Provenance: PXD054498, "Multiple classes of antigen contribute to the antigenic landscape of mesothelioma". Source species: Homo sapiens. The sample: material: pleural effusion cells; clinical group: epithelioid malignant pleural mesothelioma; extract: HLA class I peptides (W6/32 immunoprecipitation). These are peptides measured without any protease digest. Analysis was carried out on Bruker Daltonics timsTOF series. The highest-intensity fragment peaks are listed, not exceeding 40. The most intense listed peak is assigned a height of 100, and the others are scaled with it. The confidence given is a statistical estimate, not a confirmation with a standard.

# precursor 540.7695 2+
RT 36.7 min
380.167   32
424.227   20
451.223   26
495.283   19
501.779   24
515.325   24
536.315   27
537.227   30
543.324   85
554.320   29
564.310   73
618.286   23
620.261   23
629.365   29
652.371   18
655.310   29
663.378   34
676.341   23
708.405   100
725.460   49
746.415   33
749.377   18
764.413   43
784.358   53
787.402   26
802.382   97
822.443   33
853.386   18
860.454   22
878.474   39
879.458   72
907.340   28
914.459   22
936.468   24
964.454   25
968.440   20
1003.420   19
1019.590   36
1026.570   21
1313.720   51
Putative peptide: EENPGKFLF
Est. probability: 0.99
Modifications: none; Formula: C51H73N11O15; Monoisotopic mass: 1079.5288 Da; Precursor mass error: -4.0 ppm; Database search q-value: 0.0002; Protein match: Rho GTPase-activating protein 24 (ARHGAP24, Q8N264); Order not fixed by the main ion series: P4-G5, L8-F9
Explained peaks: 536.315 = y(4)-H2O | 543.324 = int. PGKFL | 554.320 = y(4) | 655.310 = b(6) | 708.405 = y(6) | 784.358 = b(7)-H2O | 802.382 = b(7) | 822.443 = y(7)